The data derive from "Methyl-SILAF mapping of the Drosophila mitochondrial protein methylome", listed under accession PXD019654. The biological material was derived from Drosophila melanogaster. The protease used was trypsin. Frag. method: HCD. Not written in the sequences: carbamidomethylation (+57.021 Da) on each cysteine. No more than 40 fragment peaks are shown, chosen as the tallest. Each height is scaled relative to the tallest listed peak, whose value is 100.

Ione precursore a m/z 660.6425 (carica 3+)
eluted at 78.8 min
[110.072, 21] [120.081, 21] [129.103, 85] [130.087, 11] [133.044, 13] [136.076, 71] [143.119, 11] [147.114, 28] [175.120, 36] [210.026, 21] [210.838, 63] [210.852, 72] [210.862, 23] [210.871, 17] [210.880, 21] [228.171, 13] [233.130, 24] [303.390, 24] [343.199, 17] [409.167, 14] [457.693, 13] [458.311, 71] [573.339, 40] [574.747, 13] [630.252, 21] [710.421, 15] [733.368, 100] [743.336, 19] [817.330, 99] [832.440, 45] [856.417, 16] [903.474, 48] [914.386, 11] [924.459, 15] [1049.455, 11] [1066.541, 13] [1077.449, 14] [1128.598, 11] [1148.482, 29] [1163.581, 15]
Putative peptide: RPSSNCDPYAVCN(+0.98)AIVR
Confidence in the match: 99%
Modifications: deamidation on N13
Elemental formula: C81H130N26O28S2
Calculated monoisotopic mass: 1978.8989 Da
Precursor error: +3.4 ppm
Intensity explained: 54%
Cleavages seen: 8 of 16
Taxon: Drosophila melanogaster
Precursor neutral mass: 1978.906 Da
Stretches of unproven order: R1-D7, A14-V16
Fragment ions: 733.37 -> y6; 817.33 -> b7; 136.08 -> immonium Y; 458.31 -> y4; 903.47 -> y8; 832.44 -> y7; 573.34 -> y5; 175.12 -> y1; 1148.48 -> b10; 1163.58 -> y10; 1077.45 -> b9; 409.17 -> b7^2; 457.69 -> b8^2; 574.75 -> b10^2; 1066.54 -> y9; 133.04 -> immonium C(cam); 914.39 -> b8; 1049.46 -> a9